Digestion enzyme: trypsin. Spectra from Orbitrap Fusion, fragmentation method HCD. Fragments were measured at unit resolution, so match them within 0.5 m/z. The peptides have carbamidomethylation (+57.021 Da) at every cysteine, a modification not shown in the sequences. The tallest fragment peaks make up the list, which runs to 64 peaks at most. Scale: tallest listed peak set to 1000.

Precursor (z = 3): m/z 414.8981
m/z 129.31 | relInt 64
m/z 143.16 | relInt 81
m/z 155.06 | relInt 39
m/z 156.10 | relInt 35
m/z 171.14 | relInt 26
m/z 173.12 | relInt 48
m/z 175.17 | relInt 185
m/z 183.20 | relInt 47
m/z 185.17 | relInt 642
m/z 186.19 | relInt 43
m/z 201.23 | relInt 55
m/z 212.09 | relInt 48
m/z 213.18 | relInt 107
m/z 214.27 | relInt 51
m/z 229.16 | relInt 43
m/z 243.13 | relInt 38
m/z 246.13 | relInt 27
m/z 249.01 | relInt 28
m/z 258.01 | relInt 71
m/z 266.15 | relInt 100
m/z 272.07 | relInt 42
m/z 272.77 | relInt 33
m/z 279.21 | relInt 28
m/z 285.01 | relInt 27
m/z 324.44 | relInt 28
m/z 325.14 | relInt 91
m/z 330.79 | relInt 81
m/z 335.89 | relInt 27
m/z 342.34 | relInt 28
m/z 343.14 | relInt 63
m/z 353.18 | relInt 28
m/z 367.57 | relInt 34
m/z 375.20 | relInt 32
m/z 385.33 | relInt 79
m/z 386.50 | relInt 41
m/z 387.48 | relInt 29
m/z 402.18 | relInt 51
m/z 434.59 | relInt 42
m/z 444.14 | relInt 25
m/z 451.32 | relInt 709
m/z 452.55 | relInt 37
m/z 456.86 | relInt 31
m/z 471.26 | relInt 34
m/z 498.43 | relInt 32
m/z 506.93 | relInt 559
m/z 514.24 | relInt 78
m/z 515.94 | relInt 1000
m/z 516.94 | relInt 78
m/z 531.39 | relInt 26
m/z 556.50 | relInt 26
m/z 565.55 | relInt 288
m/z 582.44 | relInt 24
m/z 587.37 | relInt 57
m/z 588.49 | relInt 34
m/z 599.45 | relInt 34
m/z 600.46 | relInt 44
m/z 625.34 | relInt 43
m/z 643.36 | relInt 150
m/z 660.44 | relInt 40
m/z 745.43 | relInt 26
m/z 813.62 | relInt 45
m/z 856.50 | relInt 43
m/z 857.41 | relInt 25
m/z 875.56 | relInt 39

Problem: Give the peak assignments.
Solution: {"y(1)": 175.17, "y(3)": 402.18, "y(4)": 531.39, "y(4)(2+)": 266.15, "y(5)": 660.44, "y(5)(2+)": 330.79, "y(8)(2+)": 451.32, "y(9)(2+)": 515.94, "y(10)(2+)": 565.55, "b(2)": 213.18, "y(5)-NH3": 643.36, "y(9)-H2O(2+)": 506.93, "b(3)-NH3": 325.14, "a(2)": 185.17}

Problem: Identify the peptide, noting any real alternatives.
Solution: LVEAGLEEARR
Chance of being right: 99%

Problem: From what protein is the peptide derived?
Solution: ATP-dependent zinc metalloprotease FtsH (ftsH, A0A1S1P8X0), residues 556 to 566.

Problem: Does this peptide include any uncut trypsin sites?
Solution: Uncut after R10; total 1.

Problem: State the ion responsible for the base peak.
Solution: Peak m/z 515.94 -> y(9)(2+): the last 9 residues (EAGLEEARR), charge 2+.